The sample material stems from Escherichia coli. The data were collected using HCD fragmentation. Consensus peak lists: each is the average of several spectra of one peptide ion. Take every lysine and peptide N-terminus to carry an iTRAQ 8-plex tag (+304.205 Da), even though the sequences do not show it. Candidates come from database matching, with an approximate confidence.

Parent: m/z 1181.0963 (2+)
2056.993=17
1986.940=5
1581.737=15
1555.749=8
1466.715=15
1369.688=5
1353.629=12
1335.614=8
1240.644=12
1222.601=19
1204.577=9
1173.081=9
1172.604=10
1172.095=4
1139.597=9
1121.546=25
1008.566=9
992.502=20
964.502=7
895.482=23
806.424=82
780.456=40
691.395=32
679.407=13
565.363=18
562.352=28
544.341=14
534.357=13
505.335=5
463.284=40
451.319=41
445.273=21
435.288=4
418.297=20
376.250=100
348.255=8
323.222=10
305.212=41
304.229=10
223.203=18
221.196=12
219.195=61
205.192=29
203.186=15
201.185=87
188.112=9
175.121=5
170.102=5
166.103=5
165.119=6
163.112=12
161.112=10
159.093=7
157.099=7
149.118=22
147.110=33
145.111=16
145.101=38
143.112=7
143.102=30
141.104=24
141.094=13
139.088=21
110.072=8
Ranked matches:
#1 ASVEDWETMIDTNNK, probability 99%
Modified residues: only the fixed ones; Elemental formula: C87[13C]14H161N25[15N]2O35S; Protein match: NADP-dependent 3-hydroxy acid dehydrogenase YdfG (ydfG, P39831); Protein's organism: Escherichia coli
Peaks accounted for: 159.093 = Imm-W, 305.212 = intact tag, 348.255 = a1, 376.250 = b1, 435.288 = a2, 445.273 = b2-H2O, 451.319 = y1, 463.284 = b2, 534.357 = a3, 544.341 = b3-H2O, 562.352 = b3, 565.363 = y2, 679.407 = y3, 691.395 = b4, 780.456 = y4, 806.424 = b5, 895.482 = y5, 964.502 = a6, 992.502 = b6, 1008.566 = y6, 1121.546 = b7, 1139.597 = y7, 1172.095 = parent-H2O^2+, 1172.604 = parent-H2O^2+ isotope, 1204.577 = b8-H2O, 1222.601 = b8, 1240.644 = y8, 1335.614 = b9-H2O, 1353.629 = b9, 1369.688 = y9, 1466.715 = b10, 1581.737 = b11